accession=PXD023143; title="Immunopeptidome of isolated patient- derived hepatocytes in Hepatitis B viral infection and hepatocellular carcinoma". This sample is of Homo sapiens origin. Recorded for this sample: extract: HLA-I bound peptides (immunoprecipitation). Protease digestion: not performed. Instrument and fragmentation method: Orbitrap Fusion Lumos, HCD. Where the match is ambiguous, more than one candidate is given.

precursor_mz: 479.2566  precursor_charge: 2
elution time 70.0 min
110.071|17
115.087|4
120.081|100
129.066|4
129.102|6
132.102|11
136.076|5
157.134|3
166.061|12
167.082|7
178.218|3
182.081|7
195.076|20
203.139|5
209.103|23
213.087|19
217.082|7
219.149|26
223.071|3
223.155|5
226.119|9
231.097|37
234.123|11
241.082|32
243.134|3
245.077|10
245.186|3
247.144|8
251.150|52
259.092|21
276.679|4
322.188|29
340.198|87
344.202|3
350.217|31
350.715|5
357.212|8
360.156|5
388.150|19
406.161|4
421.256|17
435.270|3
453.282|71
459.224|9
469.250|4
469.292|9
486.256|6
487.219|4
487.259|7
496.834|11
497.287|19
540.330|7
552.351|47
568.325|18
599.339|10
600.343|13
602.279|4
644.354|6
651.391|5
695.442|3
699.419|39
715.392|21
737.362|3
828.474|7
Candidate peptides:
* EEFVIHAL | very high
Mods: none; Chemical formula: C45H68N10O13; Precursor error: +2.0 ppm; Explained intensity: 70%; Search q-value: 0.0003; Measured neutral mass: 956.499 Da; Stretches of unproven order: none
Assigned peaks:
110.071|17 (imm H)
115.087|4 (?)
120.081|100 (imm F)
129.066|4 (?)
129.102|6 (?)
132.102|11 (y1)
136.076|5 (?)
157.134|3 (?)
166.061|12 (?)
167.082|7 (?)
178.218|3 (?)
182.081|7 (?)
195.076|20 (?)
203.139|5 (y2)
209.103|23 (HA internal)
213.087|19 (?)
217.082|7 (?)
219.149|26 (FV-CO internal)
223.071|3 (?)
223.155|5 (IH-CO internal)
226.119|9 (?)
231.097|37 (a2)
234.123|11 (?)
241.082|32 (b2-H2O)
243.134|3 (?)
245.077|10 (?)
245.186|3 (?)
247.144|8 (FV internal)
251.150|52 (IH internal)
259.092|21 (b2)
276.679|4 (y5++)
322.188|29 (y3-H2O)
340.198|87 (y3)
344.202|3 (?)
350.217|31 (y6++)
350.715|5 (?)
357.212|8 (?)
360.156|5 (?)
388.150|19 (b3-H2O)
406.161|4 (b3)
421.256|17 (VIHA internal)
435.270|3 (y4-H2O)
453.282|71 (y4)
459.224|9 (?)
469.250|4 (?)
469.292|9 (?)
486.256|6 (?)
487.219|4 (b4-H2O)
487.259|7 (?)
496.834|11 (?)
497.287|19 (FVIH internal)
540.330|7 (?)
552.351|47 (y5)
568.325|18 (?)
599.339|10 (?)
600.343|13 (?)
602.279|4 (?)
644.354|6 (?)
651.391|5 (?)
695.442|3 (?)
699.419|39 (y6)
715.392|21 (?)
737.362|3 (b6-H2O)
828.474|7 (?)